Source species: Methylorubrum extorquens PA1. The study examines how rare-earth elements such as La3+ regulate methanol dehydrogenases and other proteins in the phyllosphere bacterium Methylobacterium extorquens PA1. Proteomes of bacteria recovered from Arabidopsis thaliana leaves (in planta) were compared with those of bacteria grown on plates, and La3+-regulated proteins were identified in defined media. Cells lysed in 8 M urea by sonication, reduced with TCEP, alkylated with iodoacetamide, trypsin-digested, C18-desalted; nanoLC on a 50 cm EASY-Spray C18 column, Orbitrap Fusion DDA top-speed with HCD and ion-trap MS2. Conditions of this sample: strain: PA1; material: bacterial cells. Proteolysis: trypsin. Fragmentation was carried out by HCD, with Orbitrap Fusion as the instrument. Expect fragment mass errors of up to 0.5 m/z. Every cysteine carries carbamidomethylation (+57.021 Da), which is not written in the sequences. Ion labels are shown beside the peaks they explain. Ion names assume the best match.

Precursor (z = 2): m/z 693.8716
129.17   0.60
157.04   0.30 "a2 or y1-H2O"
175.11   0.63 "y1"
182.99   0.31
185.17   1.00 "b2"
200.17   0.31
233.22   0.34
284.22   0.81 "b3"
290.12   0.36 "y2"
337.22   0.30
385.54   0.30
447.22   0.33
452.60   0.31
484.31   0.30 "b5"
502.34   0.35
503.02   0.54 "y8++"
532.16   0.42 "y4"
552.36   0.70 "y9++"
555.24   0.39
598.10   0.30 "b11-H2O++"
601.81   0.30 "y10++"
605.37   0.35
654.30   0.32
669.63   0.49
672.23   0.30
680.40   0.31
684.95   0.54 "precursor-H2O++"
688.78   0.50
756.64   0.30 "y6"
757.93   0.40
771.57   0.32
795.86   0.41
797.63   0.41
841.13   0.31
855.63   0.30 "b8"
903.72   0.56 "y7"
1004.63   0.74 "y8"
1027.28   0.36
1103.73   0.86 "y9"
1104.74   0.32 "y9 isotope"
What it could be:
- LAVVTFHSLEDR, secure
Modified residues: none | Chemical formula: C62H99N17O19 | Precursor error: -1.2 ppm | Matched intensity: 54% | Species: Methylorubrum extorquens | Measured neutral mass: 1385.729 Da | Stretches of unproven order: L1-A2, H7-S8, L9-E10